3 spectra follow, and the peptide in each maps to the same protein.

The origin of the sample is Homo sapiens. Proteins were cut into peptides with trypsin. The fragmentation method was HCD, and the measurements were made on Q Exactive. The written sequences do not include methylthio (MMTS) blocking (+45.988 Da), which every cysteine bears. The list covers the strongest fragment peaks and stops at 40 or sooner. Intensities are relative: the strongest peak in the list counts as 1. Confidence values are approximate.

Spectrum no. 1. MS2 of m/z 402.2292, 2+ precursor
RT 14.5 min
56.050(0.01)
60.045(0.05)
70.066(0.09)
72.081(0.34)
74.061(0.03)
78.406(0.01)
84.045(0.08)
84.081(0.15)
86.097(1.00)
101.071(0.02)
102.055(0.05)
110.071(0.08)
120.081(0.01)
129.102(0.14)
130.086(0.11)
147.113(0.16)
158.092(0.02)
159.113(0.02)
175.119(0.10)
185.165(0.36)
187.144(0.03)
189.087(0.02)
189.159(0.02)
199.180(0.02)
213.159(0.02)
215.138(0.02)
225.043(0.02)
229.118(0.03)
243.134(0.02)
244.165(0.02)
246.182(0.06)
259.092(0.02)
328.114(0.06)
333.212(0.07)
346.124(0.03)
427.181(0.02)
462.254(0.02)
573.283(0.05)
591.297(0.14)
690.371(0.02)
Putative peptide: LVEESVK (99%)
Peak assignments:
imm S: 60.045
imm V: 72.081
imm E-H2O: 84.045
imm K-NH3: 84.081
imm L/I: 86.097
imm E: 102.055
y1-H2O: 129.102
y1-NH3: 130.086
y1: 147.113
a2: 185.165
b2: 213.159
int(VE): 229.118
y2: 246.182
int(EE): 259.092
int(EES-H2O): 328.114
y3: 333.212
int(EES): 346.124
y4: 462.254
y5-H2O: 573.283
y5: 591.297
y6: 690.371

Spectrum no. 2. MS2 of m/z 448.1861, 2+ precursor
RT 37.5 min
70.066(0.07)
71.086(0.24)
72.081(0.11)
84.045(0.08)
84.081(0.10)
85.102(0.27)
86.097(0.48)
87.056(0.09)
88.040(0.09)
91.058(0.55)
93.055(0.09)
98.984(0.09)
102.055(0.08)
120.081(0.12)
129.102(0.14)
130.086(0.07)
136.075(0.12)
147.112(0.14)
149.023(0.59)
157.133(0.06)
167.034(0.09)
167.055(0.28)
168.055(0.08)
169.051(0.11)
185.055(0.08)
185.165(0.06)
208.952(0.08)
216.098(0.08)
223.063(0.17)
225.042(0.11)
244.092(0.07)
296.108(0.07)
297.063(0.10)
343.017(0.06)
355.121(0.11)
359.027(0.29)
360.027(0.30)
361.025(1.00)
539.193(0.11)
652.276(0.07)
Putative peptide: NELDQCK (98%)
Peak assignments:
imm E-H2O: 84.045
imm K-NH3: 84.081
imm L/I: 86.097
a1: 87.056
imm D: 88.040
imm E: 102.055
y1-H2O: 129.102
y1-NH3: 130.086
y1: 147.112
a2: 216.098
b2: 244.092
y2: 296.108
y4: 539.193
y5: 652.276

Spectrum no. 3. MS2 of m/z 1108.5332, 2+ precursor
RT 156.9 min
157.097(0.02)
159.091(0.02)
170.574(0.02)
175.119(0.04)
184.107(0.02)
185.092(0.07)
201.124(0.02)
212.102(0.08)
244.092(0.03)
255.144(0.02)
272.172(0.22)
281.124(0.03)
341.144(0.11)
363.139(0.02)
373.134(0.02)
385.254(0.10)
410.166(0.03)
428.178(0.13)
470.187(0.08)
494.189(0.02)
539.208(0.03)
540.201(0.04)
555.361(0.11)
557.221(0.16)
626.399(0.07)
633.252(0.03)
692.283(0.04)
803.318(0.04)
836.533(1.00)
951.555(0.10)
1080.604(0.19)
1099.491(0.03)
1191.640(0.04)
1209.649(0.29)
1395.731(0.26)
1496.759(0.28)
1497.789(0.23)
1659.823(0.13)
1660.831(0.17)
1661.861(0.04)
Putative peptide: SPNEEYTWEEDPLAGIIPR (99%)
Peak assignments:
a2: 157.097
imm W: 159.091
y1: 175.119
int(PN-CO): 184.107
b2: 185.092
int(PN): 212.102
int(NE): 244.092
y2-NH3: 255.144
y2: 272.172
b3-H2O: 281.124
int(PNE): 341.144
int(NEE): 373.134
y3: 385.254
b4-H2O: 410.166
b4: 428.178
int(PNEE): 470.187
b5-H2O: 539.208
y5: 555.361
b5: 557.221
y6: 626.399
int(PNEEY): 633.252
b7-H2O: 803.318
y8: 836.533
y9: 951.555
y10: 1080.604
y11-H2O: 1191.640
y11: 1209.649
y12: 1395.731
y13: 1496.759
y14: 1659.823
y14 isotope: 1660.831

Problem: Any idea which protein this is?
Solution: Kinesin-like protein KIF11 (KIF11, P52732).

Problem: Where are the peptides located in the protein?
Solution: SPNEEYTWEEDPLAGIIPR (120-138), NELDQCK (445-451), LVEESVK (793-799).

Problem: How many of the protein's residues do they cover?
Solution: Out of 1056 residues, 33; that is 3%.